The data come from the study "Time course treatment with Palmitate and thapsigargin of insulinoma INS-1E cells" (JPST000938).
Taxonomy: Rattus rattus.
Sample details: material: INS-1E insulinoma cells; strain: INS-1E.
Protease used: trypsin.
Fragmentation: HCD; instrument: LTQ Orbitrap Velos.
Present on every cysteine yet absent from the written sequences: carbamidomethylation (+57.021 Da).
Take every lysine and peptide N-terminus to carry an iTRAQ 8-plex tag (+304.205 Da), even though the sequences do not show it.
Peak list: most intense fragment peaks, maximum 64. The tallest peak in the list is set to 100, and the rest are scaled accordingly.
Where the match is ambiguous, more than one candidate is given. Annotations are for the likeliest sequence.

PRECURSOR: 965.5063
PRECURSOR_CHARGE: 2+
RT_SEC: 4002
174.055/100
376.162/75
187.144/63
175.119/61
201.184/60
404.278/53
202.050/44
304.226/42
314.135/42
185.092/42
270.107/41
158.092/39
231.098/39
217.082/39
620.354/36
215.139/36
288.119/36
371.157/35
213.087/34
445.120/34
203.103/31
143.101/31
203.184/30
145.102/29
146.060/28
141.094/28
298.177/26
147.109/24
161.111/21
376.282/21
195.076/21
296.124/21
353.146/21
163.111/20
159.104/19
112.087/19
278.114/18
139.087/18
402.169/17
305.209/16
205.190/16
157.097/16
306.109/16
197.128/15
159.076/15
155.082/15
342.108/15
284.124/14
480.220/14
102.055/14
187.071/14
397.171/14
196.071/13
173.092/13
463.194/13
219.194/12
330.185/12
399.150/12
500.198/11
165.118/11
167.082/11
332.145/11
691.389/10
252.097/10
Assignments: {"y1 +R": 175.119, "y3 +SW(diox)": 480.220, "b1 +V": 404.278, "b3 +TD": 620.354, "b4 +A": 691.389, "y1-NH3": 158.092, "y2-NH3": 376.162, "y3-NH3": 463.194, "a1": 376.282, "immonium E": 102.055, "immonium R-NH3": 112.087, "cleaved tag": 305.209}
Call: VTDATETTITISW(diox)R
Confidence in the match: tentative
Also possible: n/a
Measured neutral mass: 1928.998 Da